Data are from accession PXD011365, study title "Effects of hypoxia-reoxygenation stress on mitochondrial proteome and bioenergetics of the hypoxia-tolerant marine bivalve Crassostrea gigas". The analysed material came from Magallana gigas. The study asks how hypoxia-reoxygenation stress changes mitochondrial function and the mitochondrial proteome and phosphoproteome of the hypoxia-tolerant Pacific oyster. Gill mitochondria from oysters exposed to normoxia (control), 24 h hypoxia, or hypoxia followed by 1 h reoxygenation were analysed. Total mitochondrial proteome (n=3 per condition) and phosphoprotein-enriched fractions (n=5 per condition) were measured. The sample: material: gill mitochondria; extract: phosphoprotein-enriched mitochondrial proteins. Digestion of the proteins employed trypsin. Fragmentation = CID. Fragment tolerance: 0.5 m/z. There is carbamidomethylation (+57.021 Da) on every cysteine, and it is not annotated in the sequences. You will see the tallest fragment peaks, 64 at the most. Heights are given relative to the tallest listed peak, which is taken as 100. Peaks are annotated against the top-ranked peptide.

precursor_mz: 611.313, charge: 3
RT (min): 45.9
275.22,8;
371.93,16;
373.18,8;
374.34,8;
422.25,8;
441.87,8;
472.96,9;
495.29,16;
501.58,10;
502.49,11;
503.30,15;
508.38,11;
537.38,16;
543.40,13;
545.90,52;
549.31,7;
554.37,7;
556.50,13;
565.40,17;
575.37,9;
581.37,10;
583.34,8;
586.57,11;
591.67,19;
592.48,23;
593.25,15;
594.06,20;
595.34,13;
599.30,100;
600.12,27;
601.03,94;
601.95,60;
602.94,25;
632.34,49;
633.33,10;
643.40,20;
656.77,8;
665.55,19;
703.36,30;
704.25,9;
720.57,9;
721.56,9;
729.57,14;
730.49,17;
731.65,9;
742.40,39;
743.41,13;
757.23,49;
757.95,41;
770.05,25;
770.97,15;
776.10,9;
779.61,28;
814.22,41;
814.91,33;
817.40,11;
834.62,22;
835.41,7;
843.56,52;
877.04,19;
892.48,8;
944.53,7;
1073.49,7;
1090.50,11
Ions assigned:
275.22 y2 +QK
374.34 y3 +V
503.30 y4 +E
632.34 y5 +E
703.36 y6 +A
817.40 y7 +N
495.29 y9++ +GD
1090.50 y10 +T
545.90 y10++
595.34 y11++ +V
643.40 b5
742.40 b6 +V
371.93 b6++
422.25 b7++ +T
508.38 b9++ +GD
565.40 b10++ +N
601.03 b11++ +A
665.55 b12++ +E
779.61 b14++ +EV
1073.49 y10-NH3
441.87 b8-H2O++
834.62 b15-H2O++
843.56 b15++ or b7
633.33 y5 iso1
704.25 y6 iso1
743.41 b6 iso1
Sequence: KLQCIVTGDNAEEVQK (very strong, 99%)
PTMs: only the fixed ones | Chemical formula: C76H130N22O28S | Theoretical neutral mass: 1830.9146 Da | Explained intensity: 44% | Cleavages seen: 9 of 15 | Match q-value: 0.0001 | Precursor neutral mass: 1830.917 Da | Order taken from the database: K1-I5, G8-D9, Q15-K16